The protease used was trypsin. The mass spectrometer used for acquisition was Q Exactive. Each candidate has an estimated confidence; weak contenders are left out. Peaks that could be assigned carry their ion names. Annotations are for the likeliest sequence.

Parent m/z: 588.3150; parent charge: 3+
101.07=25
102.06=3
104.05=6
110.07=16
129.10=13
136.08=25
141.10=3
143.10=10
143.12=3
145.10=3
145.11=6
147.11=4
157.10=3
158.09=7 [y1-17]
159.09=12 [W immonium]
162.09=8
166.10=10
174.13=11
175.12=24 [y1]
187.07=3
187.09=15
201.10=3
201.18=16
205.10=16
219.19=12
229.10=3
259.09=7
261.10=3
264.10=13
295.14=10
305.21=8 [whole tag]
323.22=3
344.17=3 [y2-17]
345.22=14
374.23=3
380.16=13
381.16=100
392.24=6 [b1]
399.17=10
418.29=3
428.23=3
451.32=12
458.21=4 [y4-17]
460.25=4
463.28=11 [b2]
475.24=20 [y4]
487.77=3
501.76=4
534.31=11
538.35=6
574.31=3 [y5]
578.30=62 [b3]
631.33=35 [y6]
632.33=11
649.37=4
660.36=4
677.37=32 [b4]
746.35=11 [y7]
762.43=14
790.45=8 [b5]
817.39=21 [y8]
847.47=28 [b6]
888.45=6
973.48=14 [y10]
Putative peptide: (itraq8)-SADVLGVADGVGGWR
Assignment confidence: secure
Not ruled out: n/a
PTMs: an iTRAQ 8-plex tag on the N-terminus
Elemental formula: C70[13C]7H123N22[15N]O24
Monoisotopic mass: 1761.9317 Da
Mass error: -4.8 ppm
Explained intensity: 39%
Precursor neutral mass: 1761.923 Da
Order not fixed by the main ion series: G12-W14